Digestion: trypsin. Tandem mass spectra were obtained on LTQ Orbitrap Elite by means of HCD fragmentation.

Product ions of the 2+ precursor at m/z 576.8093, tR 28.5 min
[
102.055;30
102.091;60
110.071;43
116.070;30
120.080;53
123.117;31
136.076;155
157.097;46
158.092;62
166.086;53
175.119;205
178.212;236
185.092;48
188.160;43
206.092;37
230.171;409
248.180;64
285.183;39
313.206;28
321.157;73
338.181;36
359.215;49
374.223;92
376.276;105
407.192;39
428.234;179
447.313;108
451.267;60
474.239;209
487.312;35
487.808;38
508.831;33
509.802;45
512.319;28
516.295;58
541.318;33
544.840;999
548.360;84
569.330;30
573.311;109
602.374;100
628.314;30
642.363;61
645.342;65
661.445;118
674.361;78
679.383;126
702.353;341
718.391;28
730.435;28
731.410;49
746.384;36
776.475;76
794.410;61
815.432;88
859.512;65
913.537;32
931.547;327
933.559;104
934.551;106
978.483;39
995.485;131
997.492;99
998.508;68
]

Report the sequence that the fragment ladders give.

The precursor has m/z 576.8093 and charge 2+, which gives a neutral mass of 1151.604 Da.

Take water plus a proton (19.018) as the start and read the y series from the C-terminus:
y1 175.119: +156.101 = R
y2 338.181: +163.062 = Y
y3 451.267: +113.086 = L/I
y5 679.383: +228.116 = a mass that would fit D + L/I, or E + V
y6 794.410: +115.027 = D
From: last y ion; to: whole peptide (MH+); difference: 358.20 = E with the terminal +229.16

Series: b; read from: N-terminus; start: a proton (1.007):
b1 359.215: +358.208 = E with the terminal +229.16
b2 474.239: +115.024 = D
b3 573.311: +99.072 = V
b4 702.353: +129.042 = E
b5 815.432: +113.079 = L/I
b6 978.483: +163.051 = Y
The gap from the last b ion to the whole peptide (MH+, less water) is 156.12, which corresponds to R

Record: peptide [TMT6plex]-EDVELYR, matched; mass 1151.603 Da, calculated. Note that the steps do not separate L from I.

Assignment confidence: 99%
What each peak is:
230.171	intact tag
702.353	b4
474.239	b2
175.119	y1
136.076	Y immonium
679.383	y5
573.311	b3
815.432	b5
674.361	a4
321.157	y2-NH3
158.092	y1-NH3
794.410	y6
451.267	y3
359.215	b1
978.483	b6
338.181	y2
102.055	E immonium